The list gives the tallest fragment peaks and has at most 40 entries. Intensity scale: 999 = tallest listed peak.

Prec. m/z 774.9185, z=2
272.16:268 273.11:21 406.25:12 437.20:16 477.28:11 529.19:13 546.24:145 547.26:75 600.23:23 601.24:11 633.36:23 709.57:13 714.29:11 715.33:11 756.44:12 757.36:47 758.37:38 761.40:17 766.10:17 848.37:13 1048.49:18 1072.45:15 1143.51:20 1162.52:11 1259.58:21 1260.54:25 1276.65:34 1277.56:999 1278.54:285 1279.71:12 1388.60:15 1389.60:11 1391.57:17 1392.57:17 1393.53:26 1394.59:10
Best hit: [+304.2071]-TAGVQSSLNDPR [confident, 99%]
PTMs: a TMTpro tag on the N-terminus | Precursor mass error: -0.2 ppm | Intensity explained: 72% | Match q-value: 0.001 | Protein match: Retinol-binding protein 3 (RBP3, P10745) | Measured neutral mass: 1547.822 Da
Fragment annotation: 1277.56 b10+; 1278.54 b10+ isotope; 272.16 y2+; 1260.54 b10-NH3+; 633.36 b4+; 1259.58 b10-H2O+; 1048.49 b8+; 761.40 b5+; 848.37 b6+; 477.28 b2+

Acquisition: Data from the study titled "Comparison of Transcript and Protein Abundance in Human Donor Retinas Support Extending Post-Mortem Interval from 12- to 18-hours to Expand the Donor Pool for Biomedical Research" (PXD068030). Sample from Homo sapiens. The sample: material: retina (macular punch inferior to fovea); mixed in multiplex: post-mortem interval 12 h and 18 h, 7 donors; fraction: high pH fraction 20% acetonitrile. The proteins underwent trypsin digestion. For these measurements the instrument was Orbitrap Eclipse and fragmentation was done by CID. The fragment scans are low resolution (about ±0.5 m/z).